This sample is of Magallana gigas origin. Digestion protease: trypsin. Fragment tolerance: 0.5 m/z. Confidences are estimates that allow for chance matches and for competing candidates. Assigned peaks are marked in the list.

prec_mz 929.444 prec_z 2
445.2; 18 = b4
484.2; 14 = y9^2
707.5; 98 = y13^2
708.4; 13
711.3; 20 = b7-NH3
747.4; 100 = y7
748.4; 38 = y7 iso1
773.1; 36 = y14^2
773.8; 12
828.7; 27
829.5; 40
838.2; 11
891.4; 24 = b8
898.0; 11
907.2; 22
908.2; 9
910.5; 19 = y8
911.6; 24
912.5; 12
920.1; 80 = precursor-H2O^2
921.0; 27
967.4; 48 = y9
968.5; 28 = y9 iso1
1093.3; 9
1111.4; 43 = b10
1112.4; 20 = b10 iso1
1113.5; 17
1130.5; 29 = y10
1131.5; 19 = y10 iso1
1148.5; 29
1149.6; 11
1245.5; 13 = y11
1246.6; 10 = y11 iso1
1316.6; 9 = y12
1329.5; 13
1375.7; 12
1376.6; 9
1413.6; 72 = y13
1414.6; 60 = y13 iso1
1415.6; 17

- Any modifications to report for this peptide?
  No modification to report.

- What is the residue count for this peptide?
  The peptide has 17 residues.

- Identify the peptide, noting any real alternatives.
  LAEMPADYGYPAYLGAR [0.99]

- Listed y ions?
  y7, y8, y9, y10, y11, y12, y13 and y14.

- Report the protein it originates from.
  H(+)-transporting two-sector ATPase (CGI_10014151, K1Q9V3), residues 384 to 400; number of other genes with the same peptide: 3.

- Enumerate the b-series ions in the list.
  b4, b8 and b10.